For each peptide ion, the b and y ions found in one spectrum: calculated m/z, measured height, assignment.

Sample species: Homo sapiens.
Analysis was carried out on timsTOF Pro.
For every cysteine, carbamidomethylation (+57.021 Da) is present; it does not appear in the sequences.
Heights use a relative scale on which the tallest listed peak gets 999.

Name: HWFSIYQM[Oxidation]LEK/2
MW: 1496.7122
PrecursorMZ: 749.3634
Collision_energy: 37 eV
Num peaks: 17
276.1554 106 y2
324.1455 999 b2
389.2395 200 y3
471.2139 186 b3
536.2748 143 y4
558.2460 163 b4
664.3334 157 y5
671.3300 421 b5
827.3968 238 y6
834.3933 109 b6
940.4808 140 y7
962.4519 172 b7
1027.5128 260 y8
1109.4873 132 b8
1174.5813 186 y9
1351.6140 146 b10
1360.6606 166 y10

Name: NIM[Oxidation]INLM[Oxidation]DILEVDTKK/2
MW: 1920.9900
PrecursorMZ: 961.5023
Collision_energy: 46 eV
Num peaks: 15
275.2078 356 y2
375.1697 999 b3
376.2554 454 y3
488.2537 643 b4
491.2824 265 y4
590.3508 608 y5
602.2966 447 b5
715.3807 433 b6
719.3934 496 y6
832.4775 280 y7
862.4161 342 b7
1060.5885 755 y9
1090.5271 293 b9
1207.6239 685 y10
1434.7509 384 y12

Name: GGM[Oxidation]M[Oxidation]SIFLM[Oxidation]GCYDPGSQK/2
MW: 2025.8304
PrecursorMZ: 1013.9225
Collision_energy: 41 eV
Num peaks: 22
262.0856 278 b3
362.2034 278 y3
409.1210 134 b4
419.2249 294 y4
496.1530 588 b5
516.2776 593 y5
609.2371 999 b6
631.3046 711 y6
756.3055 363 b7
794.3679 59 y7
869.3896 460 b8
954.3986 112 y8
1011.4200 107 y9
1016.4250 278 b9
1073.4464 320 b10
1158.4554 363 y10
1233.4771 256 b11
1271.5394 166 y11
1396.5404 187 b12
1418.6079 182 y12
1511.5674 107 b13
1618.7240 123 y14

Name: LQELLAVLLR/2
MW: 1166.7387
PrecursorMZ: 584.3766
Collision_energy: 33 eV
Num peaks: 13
242.1499 777 b2
371.1925 448 b3
401.2871 214 y3
484.2766 267 b4
500.3555 448 y4
571.3926 999 y5
597.3607 103 b5
668.3978 41 b6
684.4767 982 y6
767.4662 152 b7
797.5607 769 y7
926.6033 555 y8
1054.6619 197 y9

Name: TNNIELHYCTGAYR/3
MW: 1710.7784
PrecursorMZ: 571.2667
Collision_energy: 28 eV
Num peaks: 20
216.0979 230 b2
330.1408 262 b3
338.1823 115 y2
364.1632 174 y6^2
409.2194 218 y3
466.2408 634 y4
514.2244 999 y8^2
567.2885 127 y5
570.7664 400 y9^2
572.2675 230 b5
573.2559 258 b9^2
635.2877 872 y10^2
691.8297 516 y11^2
727.3192 218 y6
748.8512 365 y12^2
805.8726 123 y13^2
890.3825 202 y7
1027.4414 40 y8
1140.5255 166 y9
1269.5681 262 y10

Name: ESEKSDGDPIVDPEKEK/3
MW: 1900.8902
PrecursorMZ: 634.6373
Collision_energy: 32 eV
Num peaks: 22
217.0819 825 b2
315.6765 878 y5^2
346.1245 999 b3
373.1900 582 y6^2
404.2504 460 y3
422.7242 773 y7^2
424.6671 730 b8^2
473.1935 842 b9^2
474.2195 252 b4
527.7926 582 y9^2
529.7355 565 b10^2
561.2515 513 b5
630.3457 721 y5
671.3303 469 y12^2
714.8463 113 y13^2
745.3727 730 y6
843.4150 130 y15^2
844.4411 452 y7
848.3268 408 b8
878.3996 321 b16^2
945.3796 408 b9
957.5251 304 y8

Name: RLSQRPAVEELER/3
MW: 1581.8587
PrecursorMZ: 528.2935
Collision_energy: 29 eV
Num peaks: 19
270.1924 776 b2
304.1616 508 y2
321.1957 731 b5^2
357.2245 98 b3
417.2456 205 y3
423.2218 696 y7^2
471.7482 731 y8^2
485.2831 669 b4
546.2882 437 y4
583.8174 687 b10^2
613.8280 544 y10^2
640.3595 999 b11^2
657.3441 624 y11^2
675.3308 660 y5
704.8808 562 b12^2
713.8860 339 y12^2
774.3992 446 y6
845.4363 178 y7
942.4891 785 y8

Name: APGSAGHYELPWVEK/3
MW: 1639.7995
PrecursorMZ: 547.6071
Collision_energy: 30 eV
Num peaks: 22
276.1554 441 y2
289.6377 521 b7^2
371.1694 220 b8^2
375.2238 95 y3
441.2092 360 b6
532.2766 441 y8^2
540.7591 602 b11^2
561.3031 646 y4
600.8060 500 y9^2
629.3168 610 y10^2
658.3559 999 y5
664.8353 176 y11^2
708.3513 500 y12^2
736.8621 940 y13^2
741.3315 397 b8
771.4399 213 y6
785.3884 375 y14^2
870.3741 73 b9
900.4825 529 y7
983.4581 441 b10
1063.5459 169 y8
1266.5902 573 b12

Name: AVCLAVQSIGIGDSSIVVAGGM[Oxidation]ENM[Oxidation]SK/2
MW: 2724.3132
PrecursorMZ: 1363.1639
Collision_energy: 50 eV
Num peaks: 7
515.2646 854 b5
614.3331 563 b6
885.3441 436 y8
956.3812 618 y9
999.5292 418 b10
1441.6661 999 y14
1670.8782 218 b17

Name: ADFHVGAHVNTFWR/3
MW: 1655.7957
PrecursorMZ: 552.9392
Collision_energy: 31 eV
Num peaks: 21
361.1983 483 y2
418.1959 610 b8^2
471.1987 697 b4
480.2459 691 y7^2
508.2667 80 y3
524.7516 503 b10^2
544.2752 684 y9^2
570.2671 148 b5
593.8094 563 y10^2
609.3143 999 y4
627.2885 530 b6
662.3389 261 y11^2
698.3256 275 b7
723.3573 818 y5
793.3866 617 y13^2
822.4257 148 y6
835.3846 268 b8
934.4530 282 b9
959.4846 194 y7
1087.5432 302 y9
1186.6116 208 y10